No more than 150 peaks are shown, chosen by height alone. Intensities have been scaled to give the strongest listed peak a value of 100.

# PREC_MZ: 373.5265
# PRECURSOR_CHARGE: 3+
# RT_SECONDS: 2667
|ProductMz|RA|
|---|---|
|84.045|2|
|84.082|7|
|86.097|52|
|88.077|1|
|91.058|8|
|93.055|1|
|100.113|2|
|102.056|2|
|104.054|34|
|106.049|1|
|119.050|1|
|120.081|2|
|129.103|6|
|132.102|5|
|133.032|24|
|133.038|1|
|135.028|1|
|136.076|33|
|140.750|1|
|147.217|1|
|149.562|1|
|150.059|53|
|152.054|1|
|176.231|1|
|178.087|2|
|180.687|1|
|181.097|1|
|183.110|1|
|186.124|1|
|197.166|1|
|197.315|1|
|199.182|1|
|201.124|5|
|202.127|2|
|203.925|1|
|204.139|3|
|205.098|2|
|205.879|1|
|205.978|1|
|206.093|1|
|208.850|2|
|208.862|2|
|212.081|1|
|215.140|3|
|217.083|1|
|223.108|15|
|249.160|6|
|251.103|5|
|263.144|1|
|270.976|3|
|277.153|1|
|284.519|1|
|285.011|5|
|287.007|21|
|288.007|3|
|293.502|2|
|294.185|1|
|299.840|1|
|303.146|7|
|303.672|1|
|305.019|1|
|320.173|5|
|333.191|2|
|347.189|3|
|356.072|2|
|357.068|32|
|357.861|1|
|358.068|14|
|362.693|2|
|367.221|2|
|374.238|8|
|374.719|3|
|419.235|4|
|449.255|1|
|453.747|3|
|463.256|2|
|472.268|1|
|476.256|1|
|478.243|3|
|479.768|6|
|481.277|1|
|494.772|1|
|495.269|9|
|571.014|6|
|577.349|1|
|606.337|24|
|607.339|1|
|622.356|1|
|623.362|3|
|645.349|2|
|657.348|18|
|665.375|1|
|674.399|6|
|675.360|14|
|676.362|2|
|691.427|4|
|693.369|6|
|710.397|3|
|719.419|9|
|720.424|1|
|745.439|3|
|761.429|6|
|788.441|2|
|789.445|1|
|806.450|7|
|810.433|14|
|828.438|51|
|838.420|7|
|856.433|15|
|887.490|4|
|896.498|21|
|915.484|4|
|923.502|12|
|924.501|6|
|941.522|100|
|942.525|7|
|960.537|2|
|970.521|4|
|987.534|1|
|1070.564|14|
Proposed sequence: YRTGKSYLM
Estimated probability: 0.99
PTMs: none
Monoisotopic mass: 1117.5590 Da
Error: -1.2 ppm
Explained intensity: 39%
Cleavages seen: 6 of 8
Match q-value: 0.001
Observed mass: 1117.558 Da
Order not fixed by the main ion series: Y1-R2, T3-G4
Peak assignments:
84.082: immonium K-17
86.097: immonium L/I
104.054: immonium M
136.076: immonium Y
150.059: y1
263.144: y2
303.146: b2-17
303.672: b5^2+
320.173: b2
347.189: b6^2+
476.256: b8-18^2+
478.243: b4
606.337: b5
607.339: b5 13C
665.375: a6
675.360: b6-18
676.362: b6-18 13C
693.369: b6
828.438: a7
838.420: b7-18
856.433: b7

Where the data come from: The sample was prepared from Homo sapiens. Sample conditions: material: lung tumor tissue; clinical group: non-small cell lung carcinoma; extract: MHC class I immunoprecipitation (W6/32), eluted peptides. Which protease was used? None; the peptides were measured undigested. MS/MS acquired on orbitrap.